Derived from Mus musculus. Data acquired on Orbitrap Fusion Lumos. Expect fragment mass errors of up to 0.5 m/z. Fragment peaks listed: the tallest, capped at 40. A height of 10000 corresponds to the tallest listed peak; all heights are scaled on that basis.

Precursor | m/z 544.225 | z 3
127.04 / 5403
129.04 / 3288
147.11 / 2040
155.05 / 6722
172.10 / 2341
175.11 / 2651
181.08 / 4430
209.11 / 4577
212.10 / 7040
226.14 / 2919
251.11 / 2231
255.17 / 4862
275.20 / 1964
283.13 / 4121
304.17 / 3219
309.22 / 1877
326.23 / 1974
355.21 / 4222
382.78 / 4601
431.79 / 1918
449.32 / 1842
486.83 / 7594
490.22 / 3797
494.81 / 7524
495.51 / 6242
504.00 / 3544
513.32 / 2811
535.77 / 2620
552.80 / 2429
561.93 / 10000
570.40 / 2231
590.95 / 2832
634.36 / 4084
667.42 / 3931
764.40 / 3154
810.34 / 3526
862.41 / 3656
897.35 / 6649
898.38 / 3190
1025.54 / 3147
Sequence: GPGAAGPGASGS(ph)GHGEER, probability 90%; or GPGAAGPGAS(ph)GSGHGEER, probability 5%
Modifications: phosphorylation on S12
Molecular formula: C61H96N23O28P
Calculated mass: 1629.6533 Da
Intensity explained: 36%
Organism: Mus musculus
Measured neutral mass: 1629.653 Da
Fragment ions (top candidate):
- 127.04: a2
- 155.05: b2
- 175.11: y1
- 212.10: b3
- 283.13: b4
- 304.17: y2
- 326.23: a5
- 449.32: y9-H3PO4++
- 490.22: y4
- 513.32: y11-H3PO4++
- 561.93: y12-H3PO4++ or y11++
- 590.95: b15-H2O++
- 810.34: y8-H3PO4